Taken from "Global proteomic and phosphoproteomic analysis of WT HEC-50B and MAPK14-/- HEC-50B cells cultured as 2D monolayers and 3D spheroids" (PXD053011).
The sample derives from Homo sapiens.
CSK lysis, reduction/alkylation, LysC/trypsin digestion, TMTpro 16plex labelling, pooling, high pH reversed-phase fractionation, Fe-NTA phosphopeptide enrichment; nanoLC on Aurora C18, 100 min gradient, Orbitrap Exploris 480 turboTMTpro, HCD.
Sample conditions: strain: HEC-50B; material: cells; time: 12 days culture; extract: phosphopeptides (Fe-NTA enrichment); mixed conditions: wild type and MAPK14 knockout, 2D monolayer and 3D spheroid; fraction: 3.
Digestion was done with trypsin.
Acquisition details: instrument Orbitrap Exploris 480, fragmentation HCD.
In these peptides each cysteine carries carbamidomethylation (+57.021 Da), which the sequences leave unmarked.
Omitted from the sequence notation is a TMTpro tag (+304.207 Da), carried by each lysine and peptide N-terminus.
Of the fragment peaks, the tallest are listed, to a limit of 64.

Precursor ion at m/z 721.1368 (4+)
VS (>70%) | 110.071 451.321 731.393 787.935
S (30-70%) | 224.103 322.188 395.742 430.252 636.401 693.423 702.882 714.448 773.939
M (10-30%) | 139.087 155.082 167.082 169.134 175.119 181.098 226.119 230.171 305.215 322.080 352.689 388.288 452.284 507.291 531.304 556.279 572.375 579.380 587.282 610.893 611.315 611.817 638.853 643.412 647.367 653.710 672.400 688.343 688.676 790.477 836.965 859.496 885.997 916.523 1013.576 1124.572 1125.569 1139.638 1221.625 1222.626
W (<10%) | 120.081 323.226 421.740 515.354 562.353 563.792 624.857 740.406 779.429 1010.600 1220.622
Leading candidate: PLGAAPQAEHQGLPVPGS(ph)PGGQK, probability 0.99
Modified residues: phosphorylation on S18
Molecular formula: C112[13C]14H204N31[15N]4O39P
Precursor error: +1.3 ppm
Protein: Centrosomal protein of 170 kDa protein B (CEP170B, Q9Y4F5)
Protein positions: 638-660
Neutral mass: 2880.518 Da
Explained peaks:
  110.07 imm H
  155.08 internal PG
  226.12 internal PQ
  305.22 intact tag
  322.08 internal PGS(ph)
  395.74 y5++
  430.25 y6-H3PO4++
  451.32 y1+
  507.29 y8-H3PO4++
  515.35 b2+
  556.28 y8++
  562.35 y2-NH3+
  572.38 b3+
  579.38 y2+
  636.40 y3+
  638.85 b10++
  643.41 b4+
  693.42 y4+
  702.88 b11++
  714.45 b5+
  731.39 b12++
  779.43 b13-NH3++
  787.94 b13++
  790.48 y5+
  859.50 y6-H3PO4+
  886.00 b15++
  916.52 y7-H3PO4+
  1010.60 b8+
  1013.58 y8-H3PO4+
  1139.64 b9+